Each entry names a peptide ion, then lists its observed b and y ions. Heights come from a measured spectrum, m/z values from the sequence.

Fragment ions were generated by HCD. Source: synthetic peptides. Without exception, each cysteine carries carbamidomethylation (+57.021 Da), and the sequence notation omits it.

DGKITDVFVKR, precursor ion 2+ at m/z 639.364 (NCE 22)
BEGIN PEAKS
175.119   19 = y1
301.151   29 = b3
303.214   6 = y2
402.282   4 = y3
414.235   43 = b4
489.293   8 = y8(2+)
515.282   9 = b5
549.351   9 = y4
553.340   22 = y9(2+)
581.851   100 = y10(2+)
648.419   31 = y5
729.378   5 = b7
763.446   15 = y6
864.494   66 = y7
876.446   3 = b8
975.515   5 = b9
977.578   49 = y8
1103.609   9 = b10
END PEAKS

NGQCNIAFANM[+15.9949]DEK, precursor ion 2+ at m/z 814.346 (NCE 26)
BEGIN PEAKS
147.113   3 = y1
172.072   3 = b2
276.155   4 = y2
300.130   18 = b3
391.182   5 = y3
460.161   9 = b4
471.205   2 = y8(2+)
538.218   5 = y4
574.204   5 = b5
652.261   23 = y5
664.784   3 = y11(2+)
687.288   19 = b6
723.298   36 = y6
728.813   5 = y12(2+)
757.324   2 = y13(2+)
758.325   6 = b7
870.366   49 = y7
905.393   4 = b8
941.403   100 = y8
976.431   3 = b9
1054.487   16 = y9
1168.530   20 = y10
1328.561   24 = y11
END PEAKS

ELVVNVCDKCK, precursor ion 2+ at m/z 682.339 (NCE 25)
BEGIN PEAKS
147.113   10 = y1
243.134   93 = b2
307.143   19 = y2
342.202   75 = b3
435.238   40 = y3
441.271   15 = b4
462.207   11 = y7(2+)
511.742   51 = y8(2+)
550.265   9 = y4
555.314   8 = b5
561.276   90 = y9(2+)
617.818   17 = y10(2+)
654.382   13 = b6
710.296   48 = y5
809.364   28 = y6
814.413   1 = b7
923.407   100 = y7
929.440   15 = b8
1022.476   94 = y8
1057.535   1 = b9
1121.544   32 = y9
1217.565   6 = b10
END PEAKS

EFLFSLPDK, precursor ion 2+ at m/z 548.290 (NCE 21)
BEGIN PEAKS
147.113   3 = y1
262.140   3 = y2
277.118   30 = b2
353.692   7 = y6(2+)
359.193   55 = y3
390.202   12 = b3
410.234   21 = y7(2+)
472.277   27 = y4
483.768   2 = y8(2+)
537.271   2 = b4
559.309   100 = y5
706.377   87 = y6
819.461   45 = y7
END PEAKS

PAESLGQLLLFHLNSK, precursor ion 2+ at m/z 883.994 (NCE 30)
BEGIN PEAKS
147.113   6 = y1
169.097   44 = b2
234.145   16 = y2
298.140   62 = b3
348.188   38 = y3
385.172   46 = b4
461.272   36 = y4
498.256   20 = b5
555.277   8 = b6
598.331   62 = y5
635.369   4 = y11(2+)
683.336   26 = b7
710.403   6 = b13(2+)
735.427   16 = y13(2+)
745.399   62 = y6
796.420   28 = b8
799.949   28 = y14(2+)
810.941   6 = b15(2+)
835.467   14 = y15(2+)
858.483   54 = y7
909.504   20 = b9
971.567   54 = y8
1022.588   8 = b10
1084.651   48 = y9
1212.710   20 = y10
1269.731   100 = y11
1306.715   4 = b12
1382.815   18 = y12
1419.799   4 = b13
1469.848   26 = y13
END PEAKS

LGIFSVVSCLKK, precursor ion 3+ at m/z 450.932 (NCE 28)
BEGIN PEAKS
147.113   10 = y1
171.113   28 = b2
275.208   7 = y2
284.197   8 = b3
318.181   14 = y5(2+)
367.715   10 = y6(2+)
388.292   4 = y3
417.249   11 = y7(2+)
431.265   1 = b4
460.765   32 = y8(2+)
518.297   3 = b5
534.299   94 = y9(2+)
548.323   10 = y4
590.842   23 = y10(2+)
617.366   4 = b6
619.352   100 = y11(2+)
635.354   51 = y5
734.423   49 = y6
833.491   16 = y7
920.523   29 = y8
1067.592   11 = y9
END PEAKS

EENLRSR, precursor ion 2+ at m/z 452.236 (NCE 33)
BEGIN PEAKS
175.119   100 = y1
259.092   23 = b2
262.151   58 = y2
266.172   13 = y4(2+)
323.193   87 = y5(2+)
373.135   9 = b3
387.714   97 = y6(2+)
418.252   5 = y3
531.336   6 = y4
642.321   19 = b5
645.379   18 = y5
729.353   19 = b6
774.422   6 = y6
END PEAKS

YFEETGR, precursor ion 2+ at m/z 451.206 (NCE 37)
BEGIN PEAKS
175.119   15 = y1
232.140   8 = y2
311.139   5 = b2
333.188   34 = y3
462.231   39 = y4
591.273   100 = y5
738.342   52 = y6
END PEAKS

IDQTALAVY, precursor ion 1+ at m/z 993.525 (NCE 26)
BEGIN PEAKS
229.118   2 = b2
281.150   4 = y2
352.187   1 = y3
357.177   13 = b3
458.225   10 = b4
465.271   3 = y4
529.262   88 = b5
536.308   3 = y5
637.356   2 = y6
642.346   49 = b6
713.383   100 = b7
765.414   1 = y7
812.451   56 = b8
END PEAKS

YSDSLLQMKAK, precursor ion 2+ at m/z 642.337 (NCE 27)
BEGIN PEAKS
147.113   3 = y1
218.150   19 = y2
251.103   5 = b2
346.245   3 = y3
366.130   2 = b3
453.162   2 = b4
459.776   100 = y8(2+)
477.285   27 = y4
517.289   30 = y9(2+)
560.805   9 = y10(2+)
566.246   15 = b5
605.344   6 = y5
679.330   8 = b6
718.428   12 = y6
831.512   39 = y7
918.544   33 = y8
938.429   5 = b8
1033.571   13 = y9
1120.603   5 = y10
1137.561   2 = b10
END PEAKS

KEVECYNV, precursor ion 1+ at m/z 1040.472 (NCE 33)
BEGIN PEAKS
232.129   23 = y2
258.145   51 = b2
357.213   74 = b3
395.193   20 = y3
486.256   75 = b4
555.223   17 = y4
646.286   82 = b5
684.266   10 = y5
809.350   100 = b6
923.393   55 = b7
END PEAKS

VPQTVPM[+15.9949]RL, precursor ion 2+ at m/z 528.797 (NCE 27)
BEGIN PEAKS
197.128   8 = b2
266.649   3 = y4(2+)
325.187   4 = b3
426.235   5 = b4
430.737   3 = y7(2+)
463.250   2 = b8(2+)
479.263   100 = y8(2+)
525.303   5 = b5
532.291   29 = y4
631.360   8 = y5
732.407   22 = y6
860.466   16 = y7
957.519   4 = y8
END PEAKS

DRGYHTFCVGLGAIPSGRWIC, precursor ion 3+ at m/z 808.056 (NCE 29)
BEGIN PEAKS
179.048   41 = y1
292.133   5 = y2
365.667   5 = b6(2+)
438.213   20 = y7(2+)
439.201   5 = b7(2+)
492.220   2 = b4
494.755   3 = y8(2+)
519.217   21 = b8(2+)
568.751   12 = b9(2+)
597.261   38 = b10(2+)
629.279   7 = b5
653.803   15 = b11(2+)
682.314   57 = b12(2+)
691.334   3 = y5
717.833   48 = b13(2+)
774.375   9 = b14(2+)
778.366   7 = y6
875.419   100 = y7
877.395   10 = b7
988.503   10 = y8
1059.540   6 = y9
1116.562   19 = y10
1193.516   3 = b10
1229.646   4 = y11
1286.667   8 = y12
1385.736   3 = y13
1434.658   5 = b13
1547.742   3 = b14
END PEAKS

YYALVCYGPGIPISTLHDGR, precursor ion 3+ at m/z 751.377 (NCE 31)
BEGIN PEAKS
232.140   12 = y2
327.134   29 = b2
347.167   4 = y3
393.199   3 = y7(2+)
398.171   35 = b3
484.226   7 = y4
498.267   20 = y9(2+)
511.255   6 = b4
597.310   4 = y5
610.324   3 = b5
631.846   6 = y12(2+)
660.357   5 = y13(2+)
698.358   5 = y6
741.889   3 = y14(2+)
770.354   2 = b6
785.390   19 = y7
821.904   5 = y15(2+)
871.438   2 = y16(2+)
898.474   5 = y8
963.499   1 = y18(2+)
990.439   2 = b8
995.527   100 = y9
1108.611   2 = y10
1144.513   2 = b10
1165.632   2 = y11
1262.685   8 = y12
1319.707   7 = y13
1482.770   2 = y14
END PEAKS